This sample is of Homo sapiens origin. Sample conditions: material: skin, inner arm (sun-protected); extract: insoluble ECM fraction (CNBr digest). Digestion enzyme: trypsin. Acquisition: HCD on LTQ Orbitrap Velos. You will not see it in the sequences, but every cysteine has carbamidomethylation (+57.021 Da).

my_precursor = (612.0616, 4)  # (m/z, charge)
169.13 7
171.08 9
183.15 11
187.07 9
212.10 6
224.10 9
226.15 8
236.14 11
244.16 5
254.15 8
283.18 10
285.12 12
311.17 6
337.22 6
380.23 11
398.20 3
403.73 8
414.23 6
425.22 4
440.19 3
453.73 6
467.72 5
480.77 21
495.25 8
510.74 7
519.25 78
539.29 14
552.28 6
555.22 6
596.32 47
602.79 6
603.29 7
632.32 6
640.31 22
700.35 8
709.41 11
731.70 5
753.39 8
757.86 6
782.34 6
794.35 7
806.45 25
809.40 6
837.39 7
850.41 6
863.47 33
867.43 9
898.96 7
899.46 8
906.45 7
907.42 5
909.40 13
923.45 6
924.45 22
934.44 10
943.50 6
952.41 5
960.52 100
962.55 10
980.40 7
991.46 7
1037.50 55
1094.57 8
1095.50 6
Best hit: GPVGPSGPPGKDGTSGHPGPIGPP(+15.99)GPR
Est. probability: 70%
Observed mass: 2444.217 Da
Peak assignments:
mz,ion
171.08,internal P(+15.99)G
226.15,a3
236.14,b3-H2O
254.15,b3
283.18,a4
311.17,b4
380.23,internal PPGK
398.20,internal PGKD
403.73,y8++
425.22,y4-NH3
480.77,y10++
495.25,b6
539.29,y5
552.28,b7
596.32,y6
700.35,y15++
709.41,y7
757.86,y16++
806.45,y8
863.47,y9
898.96,y19++
899.46,y19++ isotope
943.50,y10-NH3
960.52,y10